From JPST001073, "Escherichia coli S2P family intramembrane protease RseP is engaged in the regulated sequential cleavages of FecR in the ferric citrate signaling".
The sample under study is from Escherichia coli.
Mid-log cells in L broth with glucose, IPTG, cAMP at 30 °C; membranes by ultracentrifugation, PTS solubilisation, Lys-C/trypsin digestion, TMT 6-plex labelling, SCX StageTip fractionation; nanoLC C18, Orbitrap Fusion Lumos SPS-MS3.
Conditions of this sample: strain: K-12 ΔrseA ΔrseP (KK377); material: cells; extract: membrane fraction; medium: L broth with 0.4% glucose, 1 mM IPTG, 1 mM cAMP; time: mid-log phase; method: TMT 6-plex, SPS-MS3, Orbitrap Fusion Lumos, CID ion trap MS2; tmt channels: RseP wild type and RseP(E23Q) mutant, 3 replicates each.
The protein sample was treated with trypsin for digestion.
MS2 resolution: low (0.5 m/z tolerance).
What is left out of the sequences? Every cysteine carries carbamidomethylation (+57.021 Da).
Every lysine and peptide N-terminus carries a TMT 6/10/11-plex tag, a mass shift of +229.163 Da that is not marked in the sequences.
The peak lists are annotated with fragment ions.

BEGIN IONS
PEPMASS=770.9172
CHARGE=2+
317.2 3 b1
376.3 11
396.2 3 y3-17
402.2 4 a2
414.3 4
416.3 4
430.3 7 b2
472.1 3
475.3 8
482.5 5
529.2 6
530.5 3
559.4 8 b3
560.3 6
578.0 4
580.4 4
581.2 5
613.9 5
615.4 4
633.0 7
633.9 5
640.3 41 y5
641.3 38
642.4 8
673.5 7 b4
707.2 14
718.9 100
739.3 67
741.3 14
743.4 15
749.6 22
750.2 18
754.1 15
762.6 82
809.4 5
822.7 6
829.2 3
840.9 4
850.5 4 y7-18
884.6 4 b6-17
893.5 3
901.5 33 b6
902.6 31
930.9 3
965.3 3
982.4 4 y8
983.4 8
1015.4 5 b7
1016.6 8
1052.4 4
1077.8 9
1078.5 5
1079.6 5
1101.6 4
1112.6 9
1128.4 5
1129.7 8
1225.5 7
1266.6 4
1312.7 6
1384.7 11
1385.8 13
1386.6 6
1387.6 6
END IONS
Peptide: SIENLDNLHTR, 99%
Molecular formula: C62[13C]4H110N19[15N]O22
Precursor error: -0.6 ppm
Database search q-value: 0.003
Organism: Escherichia coli
Neutral mass: 1539.820 Da